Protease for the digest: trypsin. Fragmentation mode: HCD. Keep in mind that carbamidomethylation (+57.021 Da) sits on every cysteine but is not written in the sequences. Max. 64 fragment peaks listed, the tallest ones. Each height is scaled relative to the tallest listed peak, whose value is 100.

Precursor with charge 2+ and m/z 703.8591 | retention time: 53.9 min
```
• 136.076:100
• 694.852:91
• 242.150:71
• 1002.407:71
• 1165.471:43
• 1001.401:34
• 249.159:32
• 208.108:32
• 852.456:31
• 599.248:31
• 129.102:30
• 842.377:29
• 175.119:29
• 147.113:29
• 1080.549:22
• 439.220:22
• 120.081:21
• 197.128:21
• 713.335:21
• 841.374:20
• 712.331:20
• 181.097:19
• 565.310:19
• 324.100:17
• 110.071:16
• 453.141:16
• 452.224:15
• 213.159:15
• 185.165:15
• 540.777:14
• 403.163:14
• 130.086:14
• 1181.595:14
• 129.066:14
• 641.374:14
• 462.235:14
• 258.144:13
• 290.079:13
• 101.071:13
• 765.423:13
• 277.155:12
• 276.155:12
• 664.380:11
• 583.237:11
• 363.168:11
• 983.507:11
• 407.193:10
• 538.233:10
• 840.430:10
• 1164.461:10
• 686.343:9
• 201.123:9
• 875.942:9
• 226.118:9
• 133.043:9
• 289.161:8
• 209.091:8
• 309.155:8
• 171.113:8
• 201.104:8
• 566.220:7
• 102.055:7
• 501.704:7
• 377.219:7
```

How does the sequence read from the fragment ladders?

The precursor at m/z 703.8591, charge 2+, has a neutral mass of 1405.704 Da.

From a start of water plus a proton (19.018), the y ions read from the C-terminal end:
y1 175.119: +156.101 = R
y2 289.161: +114.042 = N
y3 452.224: +163.063 = Y
y4 565.310: +113.086 = L/I
y5 664.380: +99.070 = V
y6 765.423: +101.043 = T
y7 852.456: +87.033 = S
y9 1080.549: +228.093 = possibly D + L/I, or E + V, or M + P, or N + N
y10 1181.595: +101.046 = T
What is left from the last y ion to MH+: 225.12 = possibly P + Q

Partial sequence: (225.12 Da)T(228.093 Da)STVLYNR. L is written for L/I.

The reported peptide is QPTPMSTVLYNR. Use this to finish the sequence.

QP weighs 225.111, for the gap of 225.12.
PM weighs 228.093, for the gap of 228.093.
The whole peptide comes to 1405.702 Da, against 1405.704 measured.

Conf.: 99%
Ion assignments:
  101.071 a_1
  136.076 immonium Y
  175.119 y_1
  208.108 b_2-H2O
  209.091 b_2-NH3
  226.118 b_2
  289.161 y_2
  309.155 b_3-H2O
  407.193 b_4-NH3
  452.224 y_3
  538.233 b_5-NH3
  540.777 y_9^2+
  565.310 y_4
  664.380 y_5
  694.852 p-H2O^2+
  765.423 y_6
  852.456 y_7
  1080.549 y_9
  1181.595 y_10
Likely also present: GALYCELCYEK (2+, m/z 703.31): b_2 129.066, y_1 147.113, b_3 242.150, y_2 276.155, y_3 439.220, y_4 599.248, y_5 712.331, y_6 841.374, y_7 1001.401, y_8 1164.461